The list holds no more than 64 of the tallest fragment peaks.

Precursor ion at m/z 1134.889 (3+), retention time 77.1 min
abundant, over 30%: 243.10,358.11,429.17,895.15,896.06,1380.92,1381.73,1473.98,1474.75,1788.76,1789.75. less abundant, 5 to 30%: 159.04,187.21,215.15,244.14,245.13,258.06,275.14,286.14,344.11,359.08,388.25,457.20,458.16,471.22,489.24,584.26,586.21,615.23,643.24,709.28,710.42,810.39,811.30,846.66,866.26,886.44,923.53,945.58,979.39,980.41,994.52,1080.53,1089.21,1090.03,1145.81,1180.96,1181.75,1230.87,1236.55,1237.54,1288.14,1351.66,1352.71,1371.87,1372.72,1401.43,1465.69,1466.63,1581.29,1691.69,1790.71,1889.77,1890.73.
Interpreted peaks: 159.04 is W immonium | 215.15 is a2 | 243.10 is b2 | 245.13 is y4++ | 258.06 is y2-NH3 | 275.14 is y2 | 358.11 is b3 | 359.08 is b3 isotope | 388.25 is y3 | 429.17 is a4 | 457.20 is b4 | 458.16 is b4 isotope | 471.22 is y4-H2O | 489.24 is y4 | 615.23 is a5 | 643.24 is b5 | 709.28 is y6 | 810.39 is y7 | 846.66 is y16++ | 895.15 is y17++ | 923.53 is y8 | 945.58 is y18++ | 994.52 is y9 | 1080.53 is y20-NH3++ or y20-H2O++ | 1089.21 is y20++ | 1145.81 is y21++ | 1180.96 is y22++ | 1230.87 is y23++ | 1236.55 is y12 | 1237.54 is y12 isotope | 1288.14 is y24++ or b24-H2O++ | 1351.66 is y13 | 1371.87 is y26-H2O++ | 1380.92 is y26++ | 1466.63 is y14 | 1473.98 is y27++ | 1691.69 is y16 | 1788.76 is y17 | 1789.75 is y17 isotope | 1889.77 is y18 | 1890.73 is y18 isotope
Shortlist:
1. IEDVWGENVALTWTPPKDDGNAAITGYTIQK | strong
Monoisotopic mass: 3401.6780 Da; Matched intensity: 72%; Bonds covered: 21 of 30; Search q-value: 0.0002; Species: Homo sapiens

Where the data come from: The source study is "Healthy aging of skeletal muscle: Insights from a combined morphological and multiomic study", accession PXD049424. Sample organism: Homo sapiens. Recorded for this sample: material: skeletal muscle biopsy; clinical group: healthy (no neuromuscular disorder); extract: whole tissue protein lysate, tryptic digest. Proteolysis: trypsin. Measured on Orbitrap Fusion Lumos (HCD). Fragment masses are of low resolution, good to about 0.5 m/z.